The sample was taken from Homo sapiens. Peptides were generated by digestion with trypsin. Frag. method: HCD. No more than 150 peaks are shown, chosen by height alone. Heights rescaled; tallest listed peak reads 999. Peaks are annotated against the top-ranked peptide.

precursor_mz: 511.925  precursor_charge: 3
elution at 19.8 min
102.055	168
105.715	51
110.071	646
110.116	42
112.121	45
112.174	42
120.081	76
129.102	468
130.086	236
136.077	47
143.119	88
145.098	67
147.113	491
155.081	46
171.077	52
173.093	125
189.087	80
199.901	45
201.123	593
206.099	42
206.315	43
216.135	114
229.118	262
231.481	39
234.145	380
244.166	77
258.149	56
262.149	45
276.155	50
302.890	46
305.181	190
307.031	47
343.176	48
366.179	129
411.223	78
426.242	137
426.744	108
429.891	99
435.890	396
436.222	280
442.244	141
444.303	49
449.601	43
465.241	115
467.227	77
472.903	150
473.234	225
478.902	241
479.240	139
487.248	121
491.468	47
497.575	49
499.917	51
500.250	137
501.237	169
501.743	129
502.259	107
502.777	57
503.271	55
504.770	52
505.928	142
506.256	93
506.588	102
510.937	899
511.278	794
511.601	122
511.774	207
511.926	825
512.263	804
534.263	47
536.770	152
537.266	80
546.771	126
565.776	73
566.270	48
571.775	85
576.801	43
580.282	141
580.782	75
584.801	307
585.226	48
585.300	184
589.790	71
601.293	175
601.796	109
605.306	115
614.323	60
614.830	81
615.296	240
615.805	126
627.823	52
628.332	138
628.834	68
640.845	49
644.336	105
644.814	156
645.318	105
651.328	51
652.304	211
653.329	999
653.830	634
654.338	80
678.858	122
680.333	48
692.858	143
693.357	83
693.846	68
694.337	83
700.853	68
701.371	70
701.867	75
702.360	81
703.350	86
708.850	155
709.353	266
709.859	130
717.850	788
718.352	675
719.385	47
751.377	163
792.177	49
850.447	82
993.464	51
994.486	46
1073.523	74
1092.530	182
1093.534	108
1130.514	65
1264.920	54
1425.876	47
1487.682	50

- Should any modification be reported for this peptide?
  No modification to report.

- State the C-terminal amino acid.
  Lysine, symbol K.

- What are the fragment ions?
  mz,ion
147.113,y1
234.145,y2
305.181,y3
442.244,y4
605.306,y5
503.271,y8 2+
584.801,y9 2+
653.329,y10 2+
435.890,y10 3+
717.850,y11 2+
478.902,y11 3+
229.118,b2
366.179,b3
343.176,b5 2+
465.241,b7 2+
1092.530,b8
546.771,b8 2+
615.296,b9 2+
694.337,b11 2+
129.102,y1-H2O
130.086,y1-NH3
216.135,y2-H2O
644.336,y10-H2O 2+
644.814,y10-NH3 2+
708.850,y11-H2O 2+
201.123,a2
505.928,prec-H2O 3+
511.926,prec 3+
102.055,E immonium
110.071,H immonium
136.077,Y immonium
436.222,y10 3+ 13C
479.240,y11 3+ 13C
512.263,prec 3+ 13C
585.300,y9 2+ 13C
645.318,y10-NH3 2+ 13C
653.830,y10 2+ 13C
654.338,y10 2+ 13C2
709.353,y11-H2O 2+ 13C
709.859,y11-H2O 2+ 13C2
718.352,y11 2+ 13C
1093.534,b8 13C

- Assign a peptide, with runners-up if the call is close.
    VEHYRIMYHASK (99%)